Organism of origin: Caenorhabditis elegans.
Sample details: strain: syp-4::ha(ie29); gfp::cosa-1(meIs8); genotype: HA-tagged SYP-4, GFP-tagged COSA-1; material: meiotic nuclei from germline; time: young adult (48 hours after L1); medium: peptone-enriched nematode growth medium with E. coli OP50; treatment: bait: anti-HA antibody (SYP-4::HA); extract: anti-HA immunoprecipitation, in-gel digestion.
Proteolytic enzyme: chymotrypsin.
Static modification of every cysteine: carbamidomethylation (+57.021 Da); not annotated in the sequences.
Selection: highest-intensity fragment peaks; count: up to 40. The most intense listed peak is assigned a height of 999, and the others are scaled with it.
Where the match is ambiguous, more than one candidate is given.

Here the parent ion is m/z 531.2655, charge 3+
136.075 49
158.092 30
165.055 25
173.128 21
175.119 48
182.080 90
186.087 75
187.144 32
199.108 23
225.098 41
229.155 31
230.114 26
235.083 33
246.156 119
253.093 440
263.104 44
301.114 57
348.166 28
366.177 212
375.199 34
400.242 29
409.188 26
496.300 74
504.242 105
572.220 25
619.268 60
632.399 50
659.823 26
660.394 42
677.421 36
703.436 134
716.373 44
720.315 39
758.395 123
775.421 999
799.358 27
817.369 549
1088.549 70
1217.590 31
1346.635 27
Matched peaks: 175.119 -> y1 +R; 246.156 -> y2 +A; 375.199 -> y3 +E; 504.242 -> y4 +E; 619.268 -> y5 +D; 720.315 -> y6 +T; 817.369 -> y7 +P; 409.188 -> y7++; 400.242 -> b3 +RRS; 660.394 -> b5 +IF; 775.421 -> b6 +D; 1088.549 -> b9 +PTD; 1217.590 -> b10 +E; 1346.635 -> b11 +E; 158.092 -> y1-NH3; 799.358 -> y7-H2O; 496.300 -> b4-NH3; 758.395 -> b6-NH3; 632.399 -> a5; 199.108 -> int(PT); 263.104 -> int(FD); 572.220 -> int(PTDEE)
Best hit: RRSIFDPTDEEAR, probability 99%
Mods: none
Chemical formula: C66H106N22O24
Monoisotopic mass: 1590.7750 Da
Error: -0.2 ppm
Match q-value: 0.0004
Protein match: Hydroxyacid-oxoacid transhydrogenase, mitochondrial (hphd-1, Q9U2M4)
Position in protein: 292-304
Stretches of unproven order: R1-S3, I4-F5